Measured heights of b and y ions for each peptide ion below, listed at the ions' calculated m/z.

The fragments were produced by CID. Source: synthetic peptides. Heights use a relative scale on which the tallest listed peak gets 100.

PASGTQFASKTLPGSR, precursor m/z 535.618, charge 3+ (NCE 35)
```text
169.097, 3 = b2
175.119, 1 = y1
208.616, 2 = y4 2+
256.129, 2 = b3
262.151, 1 = y2
265.158, 1 = y5 2+
313.151, 1 = b4
319.172, 1 = y3
379.730, 1 = y7 2+
414.198, 2 = b5
416.225, 23 = y4
423.246, 4 = y8 2+
458.764, 3 = y9 2+
488.248, 3 = b10 2+
529.309, 6 = y5
532.298, 1 = y10 2+
538.772, 1 = b11 2+
542.257, 2 = b6
595.314, 4 = b12 2+
596.328, 2 = y11 2+
630.357, 16 = y6
643.841, 1 = b13 2+
646.852, 4 = y12 2+
672.351, 4 = b14 2+
675.362, 12 = y13 2+
689.325, 3 = b7
718.878, 100 = y14 2+
754.397, 38 = y15 2+
758.452, 3 = y7
760.362, 3 = b8
845.484, 3 = y8
847.394, 2 = b9
916.521, 1 = y9
975.489, 1 = b10
1076.537, 1 = b11
1189.621, 1 = b12
```

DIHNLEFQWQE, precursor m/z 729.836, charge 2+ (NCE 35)
```text
229.118, 1 = b2
276.119, 14 = y2
297.156, 1 = b5 2+
366.177, 3 = b3
435.211, 1 = b7 2+
462.198, 42 = y3
480.220, 3 = b4
499.241, 2 = b8 2+
590.257, 32 = y4
592.280, 42 = b9 2+
593.304, 20 = b5
615.781, 14 = y9 2+
656.309, 100 = b10 2+
672.323, 10 = y10 2+
722.347, 36 = b6
737.325, 8 = y5
866.368, 8 = y6
869.415, 49 = b7
979.452, 3 = y7
997.474, 99 = b8
1093.495, 2 = y8
1183.553, 49 = b9
1230.554, 2 = y9
1311.612, 6 = b10
```

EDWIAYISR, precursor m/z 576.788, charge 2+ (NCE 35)
```text
175.119, 2 = y1
245.077, 4 = b2
262.151, 32 = y2
361.713, 1 = y6 2+
375.235, 70 = y3
431.156, 17 = b3
454.753, 7 = y7 2+
512.267, 1 = y8 2+
538.298, 70 = y4
544.240, 21 = b4
609.336, 100 = y5
615.277, 15 = b5
722.420, 27 = y6
778.341, 9 = b6
891.425, 10 = b7
908.499, 13 = y7
978.457, 2 = b8
1023.526, 1 = y8
```